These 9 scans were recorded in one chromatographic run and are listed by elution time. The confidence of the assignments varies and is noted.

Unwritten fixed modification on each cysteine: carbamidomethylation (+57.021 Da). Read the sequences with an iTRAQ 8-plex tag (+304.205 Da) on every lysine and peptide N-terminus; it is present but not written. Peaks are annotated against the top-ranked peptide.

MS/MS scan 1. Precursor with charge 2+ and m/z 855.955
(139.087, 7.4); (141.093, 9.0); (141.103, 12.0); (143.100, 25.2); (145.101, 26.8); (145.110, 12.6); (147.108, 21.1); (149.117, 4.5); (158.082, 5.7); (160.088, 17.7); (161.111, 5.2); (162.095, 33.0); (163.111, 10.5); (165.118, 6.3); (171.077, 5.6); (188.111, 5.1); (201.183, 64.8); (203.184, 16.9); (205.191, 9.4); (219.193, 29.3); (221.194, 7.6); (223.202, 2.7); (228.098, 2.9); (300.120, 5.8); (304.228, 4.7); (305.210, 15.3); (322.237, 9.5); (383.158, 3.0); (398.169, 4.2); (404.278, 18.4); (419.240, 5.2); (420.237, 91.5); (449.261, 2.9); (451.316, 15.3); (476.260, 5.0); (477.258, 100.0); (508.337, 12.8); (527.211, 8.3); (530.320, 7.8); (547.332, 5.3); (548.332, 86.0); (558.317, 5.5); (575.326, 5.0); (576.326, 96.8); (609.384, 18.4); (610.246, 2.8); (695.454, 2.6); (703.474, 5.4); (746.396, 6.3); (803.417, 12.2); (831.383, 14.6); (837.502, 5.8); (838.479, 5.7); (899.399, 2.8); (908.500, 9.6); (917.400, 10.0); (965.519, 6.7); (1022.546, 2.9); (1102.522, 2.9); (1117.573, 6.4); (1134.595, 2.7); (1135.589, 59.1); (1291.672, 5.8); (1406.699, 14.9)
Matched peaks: 477.258 [b2]; 576.326 [b3]; 420.237 [b1]; 548.332 [a3]; 1135.589 [y9]; 609.384 [y3]; 305.210 [cleaved tag]; 451.316 [y1]; 508.337 [y2]; 803.417 [b6]; 908.500 [y6]; 965.519 [y7]; 1117.573 [y9-H2O]; 746.396 [b5]; 1291.672 [y11]; 300.120 [int(P[Oxidation]GE)]; 171.077 [int(P[Oxidation]G)]; 558.317 [b3-H2O]; 1022.546 [y8]; 449.261 [a2]; 228.098 [int(P[Oxidation]GG)]; 1102.522 [b9]
Match: DGVP[Oxidation]GGP[Oxidation]GETGK [medium]

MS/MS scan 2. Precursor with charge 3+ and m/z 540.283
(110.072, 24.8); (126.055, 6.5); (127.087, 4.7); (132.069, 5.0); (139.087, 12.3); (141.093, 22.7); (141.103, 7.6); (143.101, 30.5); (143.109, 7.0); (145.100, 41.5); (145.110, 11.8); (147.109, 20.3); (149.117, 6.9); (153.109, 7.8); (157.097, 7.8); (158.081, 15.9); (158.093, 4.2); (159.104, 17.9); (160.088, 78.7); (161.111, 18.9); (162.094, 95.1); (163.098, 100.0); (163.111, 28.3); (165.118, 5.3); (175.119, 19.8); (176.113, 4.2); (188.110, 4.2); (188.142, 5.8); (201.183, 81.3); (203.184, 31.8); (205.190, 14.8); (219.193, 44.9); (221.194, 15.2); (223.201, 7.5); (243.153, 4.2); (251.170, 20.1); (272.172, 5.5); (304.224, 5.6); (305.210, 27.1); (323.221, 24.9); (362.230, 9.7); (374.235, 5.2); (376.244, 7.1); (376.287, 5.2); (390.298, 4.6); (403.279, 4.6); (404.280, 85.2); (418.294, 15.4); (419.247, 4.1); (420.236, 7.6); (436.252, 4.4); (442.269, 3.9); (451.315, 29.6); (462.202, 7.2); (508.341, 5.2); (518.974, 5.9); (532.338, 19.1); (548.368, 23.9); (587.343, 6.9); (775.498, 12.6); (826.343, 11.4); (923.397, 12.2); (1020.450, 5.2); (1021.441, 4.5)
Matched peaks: 404.280 [b1]; 305.210 [cleaved tag]; 110.072 [imm(H)]; 175.119 [y1]; 923.397 [y7]; 826.343 [y6]; 462.202 [y7 2+]; 272.172 [y2]; 1020.450 [y8]; 376.287 [a1]; 158.093 [y1-NH3]
Match: VPPPPPCCHPR picked at isotope +1 [high]
Elemental formula: C64[13C]7H112N21[15N]O17S2
Share of listed intensity explained: 17%
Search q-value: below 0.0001

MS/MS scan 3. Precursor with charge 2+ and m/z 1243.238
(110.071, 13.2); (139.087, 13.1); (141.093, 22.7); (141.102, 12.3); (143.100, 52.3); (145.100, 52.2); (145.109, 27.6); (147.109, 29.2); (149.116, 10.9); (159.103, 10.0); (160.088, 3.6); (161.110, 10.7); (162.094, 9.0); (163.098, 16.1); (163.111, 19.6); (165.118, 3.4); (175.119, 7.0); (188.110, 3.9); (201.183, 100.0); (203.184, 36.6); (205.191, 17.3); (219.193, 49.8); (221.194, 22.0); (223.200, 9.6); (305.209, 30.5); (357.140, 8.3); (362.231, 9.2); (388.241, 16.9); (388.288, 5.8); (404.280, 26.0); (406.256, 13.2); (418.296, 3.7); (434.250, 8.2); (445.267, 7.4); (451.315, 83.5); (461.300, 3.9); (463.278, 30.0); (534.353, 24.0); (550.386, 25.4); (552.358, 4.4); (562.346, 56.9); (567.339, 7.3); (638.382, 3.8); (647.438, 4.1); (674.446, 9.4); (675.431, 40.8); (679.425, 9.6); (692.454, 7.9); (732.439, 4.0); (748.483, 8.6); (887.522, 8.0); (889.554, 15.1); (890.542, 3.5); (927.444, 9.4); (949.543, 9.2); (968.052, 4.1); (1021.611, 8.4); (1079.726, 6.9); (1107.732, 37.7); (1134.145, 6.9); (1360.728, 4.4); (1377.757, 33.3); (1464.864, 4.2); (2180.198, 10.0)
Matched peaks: 451.315 [y1]; 562.346 [b3]; 675.431 [b4]; 1107.732 [b5]; 1377.757 [y10]; 305.209 [cleaved tag]; 463.278 [b2]; 550.386 [y2]; 534.353 [a3]; 406.256 [b1]; 679.425 [y3]; 1021.611 [y6]; 357.140 [int(PGSD)]; 445.267 [b2-H2O]; 1360.728 [y10-NH3]; 968.052 [b13 2+]; 647.438 [a4]; 732.439 [b9 2+]
Match: TGVLKPGSDTLQEVK picked at isotope +1 [high]
Elemental formula: C89[13C]21H190N27[15N]3O33
Share of listed intensity explained: 36%
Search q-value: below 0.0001

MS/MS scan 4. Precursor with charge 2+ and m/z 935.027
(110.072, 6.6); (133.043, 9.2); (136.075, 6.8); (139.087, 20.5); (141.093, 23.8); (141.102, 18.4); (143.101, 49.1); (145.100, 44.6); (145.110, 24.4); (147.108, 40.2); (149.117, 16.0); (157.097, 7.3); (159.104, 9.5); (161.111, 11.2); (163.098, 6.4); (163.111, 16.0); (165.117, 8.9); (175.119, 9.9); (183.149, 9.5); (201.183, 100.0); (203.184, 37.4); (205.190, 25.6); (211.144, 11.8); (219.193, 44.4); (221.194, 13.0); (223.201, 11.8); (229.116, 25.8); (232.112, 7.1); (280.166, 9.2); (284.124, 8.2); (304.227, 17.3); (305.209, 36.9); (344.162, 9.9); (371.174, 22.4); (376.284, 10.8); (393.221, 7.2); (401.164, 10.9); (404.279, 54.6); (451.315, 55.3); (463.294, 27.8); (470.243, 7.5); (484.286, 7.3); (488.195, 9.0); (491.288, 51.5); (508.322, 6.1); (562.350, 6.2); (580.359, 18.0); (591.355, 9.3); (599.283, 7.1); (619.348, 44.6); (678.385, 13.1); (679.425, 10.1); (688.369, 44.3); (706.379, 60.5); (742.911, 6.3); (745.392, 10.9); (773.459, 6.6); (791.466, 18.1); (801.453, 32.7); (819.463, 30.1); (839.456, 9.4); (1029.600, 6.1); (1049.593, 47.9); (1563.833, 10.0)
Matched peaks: 706.379 [b3]; 451.315 [y1]; 491.288 [b1]; 1049.593 [y6]; 619.348 [b2]; 688.369 [b3-H2O]; 305.209 [cleaved tag]; 801.453 [b4-H2O]; 819.463 [b4]; 463.294 [a1]; 371.174 [int(PLC)]; 791.466 [a4]; 580.359 [y2]; 678.385 [a3]; 679.425 [y3]; 839.456 [y4]; 591.355 [a2]; 133.043 [imm(C(cam))]; 470.243 [int(PLCV)]; 599.283 [int(PLCVE)]; 562.350 [y2-H2O]; 1029.600 [b6]
Match: WQSIPLCVEK picked at isotope +1 [high]
Elemental formula: C71[13C]14H138N20[15N]2O22S
Share of listed intensity explained: 42%
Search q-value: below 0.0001

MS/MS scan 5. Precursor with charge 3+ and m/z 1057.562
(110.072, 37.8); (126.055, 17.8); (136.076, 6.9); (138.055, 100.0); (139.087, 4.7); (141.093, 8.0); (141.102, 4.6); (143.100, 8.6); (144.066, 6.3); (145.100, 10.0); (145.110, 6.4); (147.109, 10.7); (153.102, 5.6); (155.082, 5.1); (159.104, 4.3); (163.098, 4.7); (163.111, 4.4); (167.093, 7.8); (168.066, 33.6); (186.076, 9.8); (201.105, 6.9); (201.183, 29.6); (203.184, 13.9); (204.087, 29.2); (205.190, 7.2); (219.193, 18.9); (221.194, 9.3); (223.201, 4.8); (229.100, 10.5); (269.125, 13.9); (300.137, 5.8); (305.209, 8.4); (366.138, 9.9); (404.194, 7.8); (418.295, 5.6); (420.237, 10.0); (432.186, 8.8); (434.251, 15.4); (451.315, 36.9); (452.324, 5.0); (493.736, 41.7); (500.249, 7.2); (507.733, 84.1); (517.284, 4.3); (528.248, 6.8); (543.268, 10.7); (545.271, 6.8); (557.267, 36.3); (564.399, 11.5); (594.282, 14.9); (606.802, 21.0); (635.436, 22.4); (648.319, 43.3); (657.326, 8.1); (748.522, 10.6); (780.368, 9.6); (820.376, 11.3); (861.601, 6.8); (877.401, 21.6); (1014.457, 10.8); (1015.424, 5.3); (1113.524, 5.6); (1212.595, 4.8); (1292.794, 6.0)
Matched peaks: 507.733 [b6 2+]; 648.319 [b9-H2O 2+]; 110.072 [imm(H)]; 451.315 [y1]; 557.267 [b7 2+]; 635.436 [y3]; 877.401 [b5]; 606.802 [b8 2+]; 434.251 [b1]; 594.282 [b2]; 269.125 [int(PGN)]; 564.399 [y2]; 820.376 [b4]; 1014.457 [b6]; 748.522 [y4]; 229.100 [int(PM)]; 780.368 [b11-H2O 2+]; 432.186 [int(PGNY)]; 305.209 [cleaved tag]; 657.326 [b9 2+]; 136.076 [imm(Y)]; 201.105 [int(PM-CO)]; 545.271 [int(PGNYL)]; 861.601 [y5]; 1292.794 [y9]; 300.137 [int(PMA)]; 1113.524 [b7]; 155.082 [int(PG)]; 1212.595 [b8]
Match: ECPEGHVVTYTPMAPGNYLIAIK picked at isotope +2 [high]
Elemental formula: C129[13C]14H226N34[15N]2O40S2
Share of listed intensity explained: 51%
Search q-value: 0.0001

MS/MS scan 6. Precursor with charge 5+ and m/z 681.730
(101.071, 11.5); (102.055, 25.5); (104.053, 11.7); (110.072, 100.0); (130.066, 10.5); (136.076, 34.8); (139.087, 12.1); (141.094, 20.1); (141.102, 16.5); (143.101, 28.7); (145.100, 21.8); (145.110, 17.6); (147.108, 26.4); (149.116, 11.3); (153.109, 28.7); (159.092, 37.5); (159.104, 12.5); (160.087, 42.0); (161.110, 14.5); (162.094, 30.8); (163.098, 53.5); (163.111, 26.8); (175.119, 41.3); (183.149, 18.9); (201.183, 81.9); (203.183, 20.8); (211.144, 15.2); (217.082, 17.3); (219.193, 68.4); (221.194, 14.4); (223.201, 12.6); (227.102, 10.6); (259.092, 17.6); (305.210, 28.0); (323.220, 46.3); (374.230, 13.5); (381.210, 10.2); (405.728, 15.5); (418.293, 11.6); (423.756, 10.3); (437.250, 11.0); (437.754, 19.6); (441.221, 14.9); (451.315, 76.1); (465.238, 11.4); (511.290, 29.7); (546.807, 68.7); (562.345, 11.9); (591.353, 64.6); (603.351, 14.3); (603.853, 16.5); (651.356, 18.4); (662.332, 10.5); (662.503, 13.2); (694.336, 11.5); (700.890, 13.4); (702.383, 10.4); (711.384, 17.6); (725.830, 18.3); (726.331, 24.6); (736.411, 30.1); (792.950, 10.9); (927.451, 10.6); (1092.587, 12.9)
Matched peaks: 110.072 [imm(H)]; 546.807 [b7 2+]; 175.119 [y1]; 159.092 [imm(W)]; 511.290 [b6 2+]; 305.210 [cleaved tag]; 102.055 [imm(E)]; 726.331 [y11 2+ iso1]; 437.754 [b5 2+]; 725.830 [y11 2+]; 711.384 [b10 2+]; 603.853 [b8 2+ iso1]; 441.221 [y3]; 603.351 [b8 2+]; 104.053 [imm(M)]; 927.451 [b14 2+]; 702.383 [b10-H2O 2+]; 381.210 [b4 2+]
Match: RGENLFAITDEGMDVPLAM[Oxidation]EEWHHER picked at isotope +2 [low]; else RGENLFAITDEGMDVP[Oxidation]LAMEEWHHER picked at isotope +2 [very low]; else RGENLFAITDEGMDVPLAMEEW[Oxidation]HHER picked at isotope +2 [very low]
The peaks do not settle the modification site.

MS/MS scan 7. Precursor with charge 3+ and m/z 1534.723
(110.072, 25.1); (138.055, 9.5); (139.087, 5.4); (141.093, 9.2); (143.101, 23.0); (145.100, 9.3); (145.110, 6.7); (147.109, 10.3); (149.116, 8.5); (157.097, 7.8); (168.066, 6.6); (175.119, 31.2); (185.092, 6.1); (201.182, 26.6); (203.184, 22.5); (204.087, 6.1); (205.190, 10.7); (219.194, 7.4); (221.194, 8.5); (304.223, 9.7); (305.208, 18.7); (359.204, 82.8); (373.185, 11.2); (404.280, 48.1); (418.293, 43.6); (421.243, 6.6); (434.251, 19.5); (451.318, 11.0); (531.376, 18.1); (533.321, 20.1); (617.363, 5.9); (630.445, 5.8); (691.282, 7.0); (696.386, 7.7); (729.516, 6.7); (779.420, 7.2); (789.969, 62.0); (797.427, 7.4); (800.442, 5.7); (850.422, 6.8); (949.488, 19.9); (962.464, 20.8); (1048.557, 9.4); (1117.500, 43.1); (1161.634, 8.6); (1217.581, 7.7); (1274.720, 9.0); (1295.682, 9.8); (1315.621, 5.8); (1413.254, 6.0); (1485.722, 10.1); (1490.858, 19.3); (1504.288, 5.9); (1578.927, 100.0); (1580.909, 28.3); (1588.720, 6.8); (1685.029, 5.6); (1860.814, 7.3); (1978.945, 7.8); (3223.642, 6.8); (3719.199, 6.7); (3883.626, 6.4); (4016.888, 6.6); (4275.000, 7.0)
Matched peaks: 359.204 [y3]; 404.280 [b1]; 1117.500 [y10]; 175.119 [y1]; 110.072 [imm(H)]; 962.464 [b14 2+]; 533.321 [b2]; 373.185 [int(PFQ)]; 1485.722 [b10]; 696.386 [b3]; 797.427 [b4]; 779.420 [b4-H2O]; 691.282 [y6]; 1588.720 [y14]; 1315.621 [b8]
Match: VEYTPYEEGLHSVDVTYDGSPVPSSPFQVPVTEGCDPSR picked at isotope +1 [fairly high]
Elemental formula: C196[13C]7H302N49[15N]O70S
Share of listed intensity explained: 33%
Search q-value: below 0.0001

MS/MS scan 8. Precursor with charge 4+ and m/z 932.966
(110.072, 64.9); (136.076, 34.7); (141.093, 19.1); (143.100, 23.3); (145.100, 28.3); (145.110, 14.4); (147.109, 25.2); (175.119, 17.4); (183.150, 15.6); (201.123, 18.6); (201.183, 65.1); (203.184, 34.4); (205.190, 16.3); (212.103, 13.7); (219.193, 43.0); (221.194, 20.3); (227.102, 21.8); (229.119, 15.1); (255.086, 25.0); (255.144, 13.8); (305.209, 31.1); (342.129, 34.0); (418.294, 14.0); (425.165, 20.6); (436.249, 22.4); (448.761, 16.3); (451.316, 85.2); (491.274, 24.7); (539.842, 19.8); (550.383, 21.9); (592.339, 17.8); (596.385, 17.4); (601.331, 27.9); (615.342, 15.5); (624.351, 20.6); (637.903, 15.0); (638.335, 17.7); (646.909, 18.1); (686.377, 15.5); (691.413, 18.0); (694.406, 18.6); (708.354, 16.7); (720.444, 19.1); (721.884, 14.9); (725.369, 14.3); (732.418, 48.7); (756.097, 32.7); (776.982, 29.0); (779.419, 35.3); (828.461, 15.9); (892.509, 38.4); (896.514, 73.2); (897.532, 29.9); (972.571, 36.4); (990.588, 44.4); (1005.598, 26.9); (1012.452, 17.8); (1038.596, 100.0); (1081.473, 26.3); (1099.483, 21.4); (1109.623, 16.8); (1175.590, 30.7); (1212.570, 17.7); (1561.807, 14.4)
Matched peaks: 451.316 [y1]; 896.514 [y5]; 136.076 [imm(Y)]; 342.129 [int(DPE)]; 305.209 [cleaved tag]; 1081.473 [b8-H2O]; 491.274 [b2]; 1099.483 [b8]; 1012.452 [b7]; 1212.570 [b9]; 638.335 [b3]; 1109.623 [y8]; 448.761 [y5 2+]; 686.377 [y10 2+]; 725.369 [b4]
Match: GEFSGDDSLLDLDPEDTVFYVGGVPSNFK picked at isotope +1 [fairly high]
Elemental formula: C154[13C]14H251N37[15N]2O56
Share of listed intensity explained: 26%
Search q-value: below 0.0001

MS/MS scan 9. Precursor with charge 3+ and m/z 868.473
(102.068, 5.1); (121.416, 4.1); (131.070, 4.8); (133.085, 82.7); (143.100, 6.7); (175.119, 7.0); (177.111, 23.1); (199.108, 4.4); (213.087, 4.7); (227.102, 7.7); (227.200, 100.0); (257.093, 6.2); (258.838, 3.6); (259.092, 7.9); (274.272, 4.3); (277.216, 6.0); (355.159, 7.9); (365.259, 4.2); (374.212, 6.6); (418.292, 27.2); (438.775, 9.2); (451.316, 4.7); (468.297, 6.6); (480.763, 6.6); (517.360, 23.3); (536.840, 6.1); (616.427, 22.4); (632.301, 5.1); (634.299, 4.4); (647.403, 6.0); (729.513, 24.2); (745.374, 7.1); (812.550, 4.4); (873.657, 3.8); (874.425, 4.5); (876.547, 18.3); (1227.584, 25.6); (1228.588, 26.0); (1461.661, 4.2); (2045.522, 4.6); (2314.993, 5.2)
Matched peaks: 418.292 [b1]; 1228.588 [y10 iso1]; 1227.584 [y10]; 729.513 [b4]; 517.360 [b2]; 616.427 [b3]; 876.547 [b5]; 355.159 [int(PEQ)]; 745.374 [y6]; 175.119 [y1]; 374.212 [y3]; 632.301 [y5]; 812.550 [b5-CH4SO]
Match: IVVLM[Oxidation]LTGEVPEQQLEEAQR picked at isotope +1 [fairly high]
Elemental formula: C106[13C]7H192N29[15N]O37S
Share of listed intensity explained: 38%
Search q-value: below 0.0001

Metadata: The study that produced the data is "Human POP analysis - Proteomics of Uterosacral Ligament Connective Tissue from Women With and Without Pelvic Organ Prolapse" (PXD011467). Sample species: Homo sapiens. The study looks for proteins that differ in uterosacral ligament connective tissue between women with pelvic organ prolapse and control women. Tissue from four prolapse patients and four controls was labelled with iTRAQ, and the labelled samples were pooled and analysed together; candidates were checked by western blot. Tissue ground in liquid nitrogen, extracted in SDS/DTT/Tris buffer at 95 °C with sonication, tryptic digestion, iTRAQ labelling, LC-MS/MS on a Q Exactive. Sample conditions: material: uterosacral ligament connective tissue. The protein sample was treated with trypsin for digestion. These spectra were measured on Q Exactive.